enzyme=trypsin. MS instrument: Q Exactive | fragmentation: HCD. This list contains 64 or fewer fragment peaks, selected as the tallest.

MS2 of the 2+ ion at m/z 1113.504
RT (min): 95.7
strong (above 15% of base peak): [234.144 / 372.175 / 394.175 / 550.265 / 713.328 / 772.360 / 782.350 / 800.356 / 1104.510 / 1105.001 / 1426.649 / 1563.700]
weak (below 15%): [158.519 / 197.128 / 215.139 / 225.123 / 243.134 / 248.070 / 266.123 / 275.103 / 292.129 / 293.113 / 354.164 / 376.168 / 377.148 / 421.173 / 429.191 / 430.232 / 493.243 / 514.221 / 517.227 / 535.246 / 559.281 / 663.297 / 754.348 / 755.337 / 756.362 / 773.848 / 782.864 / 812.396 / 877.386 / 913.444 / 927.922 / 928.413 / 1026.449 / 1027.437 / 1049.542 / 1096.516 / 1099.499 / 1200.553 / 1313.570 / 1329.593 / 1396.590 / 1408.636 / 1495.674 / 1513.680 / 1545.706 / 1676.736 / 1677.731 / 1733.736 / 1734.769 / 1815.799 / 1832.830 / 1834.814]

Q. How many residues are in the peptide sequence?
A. It has 19 residues.

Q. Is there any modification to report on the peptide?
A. Modified: yes (carbamidomethylation on C17).

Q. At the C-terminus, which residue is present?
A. That is lysine (K).

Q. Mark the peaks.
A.
y2 +SK: 234.14
y3 +C(cam): 394.18
y4 +V: 493.24
y5 +G: 550.27
y6 +Y: 713.33
y7 +V: 812.40
y8 +T: 913.44
y10 +GE: 1099.50
y11 +T: 1200.55
y12 +E: 1329.59
y13 +P: 1426.65
y14 +H: 1563.70
y14^2: 782.35
y16^2 +YQ: 927.92
b2 +EL: 243.13
b3 +E: 372.18
b5 +YQ: 663.30
b6 +H: 800.36
b8 +PE: 1026.45
b11 +TGE: 1313.57
b13 +TV: 1513.68
b14 +Y: 1676.74
b16 +GV: 1832.83
y3-18: 376.17
y3-17: 377.15
y13-18: 1408.64
y14-18: 1545.71
y14-17^2: 773.85
b2-18: 225.12
b3-18: 354.16
b4-18: 517.23
b12-18: 1396.59
b13-18: 1495.67
b16-17: 1815.80
a2: 215.14
a6: 772.36
int. C(cam)S: 248.07
int. QH: 266.12
int. EY-18: 275.10
int. YQ: 292.13
int. EY: 293.11
int. EYQ: 421.17
int. YQH: 429.19
b14+i: 1677.73

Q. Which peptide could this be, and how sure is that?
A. ELEYQHPETGETVYGVC(cam)SK (0.99)

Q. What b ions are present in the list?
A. b2, b3, b5, b6, b8, b11, b13, b14 and b16.

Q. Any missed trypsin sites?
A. Zero missed sites.

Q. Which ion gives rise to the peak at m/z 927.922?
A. m/z 927.922 is due to y16^2, that is, the last 16 residues (YQHPETGETVYGVCSK), charge 2+.

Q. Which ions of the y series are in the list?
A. y2, y3, y4, y5, y6, y7, y8, y10, y11, y12, y13, y14 and y16.